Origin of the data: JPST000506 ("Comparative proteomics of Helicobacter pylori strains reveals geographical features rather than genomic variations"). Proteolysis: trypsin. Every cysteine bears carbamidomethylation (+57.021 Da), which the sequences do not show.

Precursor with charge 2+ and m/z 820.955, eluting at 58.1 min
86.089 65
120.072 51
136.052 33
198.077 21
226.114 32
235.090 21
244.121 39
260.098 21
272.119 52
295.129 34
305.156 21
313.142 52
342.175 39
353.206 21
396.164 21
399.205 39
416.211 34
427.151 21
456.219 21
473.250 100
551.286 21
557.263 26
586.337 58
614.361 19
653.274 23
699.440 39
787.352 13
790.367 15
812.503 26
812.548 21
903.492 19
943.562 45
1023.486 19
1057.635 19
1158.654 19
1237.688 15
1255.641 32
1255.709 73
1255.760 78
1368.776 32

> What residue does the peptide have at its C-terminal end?
R, arginine.

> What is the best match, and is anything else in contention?
- NGTLPTNMLLIGGPSR	99%

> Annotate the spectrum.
[(342.175, "y3-NH3"), (399.205, "y4-NH3"), (416.211, "y4"), (456.219, "y5-NH3"), (473.250, "y5"), (586.337, "y6"), (699.440, "y7"), (812.503, "y8"), (943.562, "y9"), (1057.635, "y10"), (1158.654, "y11"), (1237.688, "y12-H2O"), (1255.709, "y12"), (1368.776, "y13")]